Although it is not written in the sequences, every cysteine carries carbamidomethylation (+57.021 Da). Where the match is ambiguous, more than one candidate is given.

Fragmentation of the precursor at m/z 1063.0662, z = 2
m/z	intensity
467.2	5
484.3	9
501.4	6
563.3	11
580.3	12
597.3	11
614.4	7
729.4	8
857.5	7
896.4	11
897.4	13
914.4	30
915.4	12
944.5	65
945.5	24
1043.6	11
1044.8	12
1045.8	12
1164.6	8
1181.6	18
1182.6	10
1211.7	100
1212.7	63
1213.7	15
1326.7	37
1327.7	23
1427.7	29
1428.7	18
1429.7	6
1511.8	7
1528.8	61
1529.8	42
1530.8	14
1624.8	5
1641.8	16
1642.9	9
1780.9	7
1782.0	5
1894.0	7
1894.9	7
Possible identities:
* LANNAITTDPAVSQDLGVIGR, secure, 99%
Chemical formula: C90H153N27O32; Error: +0.2 ppm; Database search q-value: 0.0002; Protein match: UPF0182 protein Rv3193c (Rv3193c, P9WFL3); Position in protein: 805-825
Annotation: {"467.2": "b5-NH3", "484.3": "b5", "501.4": "y5", "580.3": "b6-NH3", "597.3": "b6", "614.4": "y6", "729.4": "y7", "857.5": "y8", "896.4": "b9-H2O", "897.4": "b9-NH3", "914.4": "b9", "915.4": "b9 isotope", "944.5": "y9", "945.5": "y9 isotope", "1043.6": "y10", "1164.6": "b12-NH3", "1181.6": "b12", "1182.6": "b12 isotope", "1211.7": "y12", "1212.7": "y12 isotope", "1326.7": "y13", "1327.7": "y13 isotope", "1427.7": "y14", "1428.7": "y14 isotope", "1528.8": "y15", "1529.8": "y15 isotope", "1641.8": "y16", "1642.9": "y16 isotope", "1780.9": "b18", "1782.0": "b18 isotope", "1894.0": "b19", "1894.9": "b19 isotope"}

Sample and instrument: The sample is from Mycobacterium tuberculosis variant bovis BCG. Recorded for this sample: strain: BCG; material: membrane vesicles; extract: SDS-PAGE in-gel tryptic digest. The sample was digested using trypsin. Measurements were performed with LTQ Orbitrap Velos Pro as the instrument. Fragment tolerance: 0.5 m/z.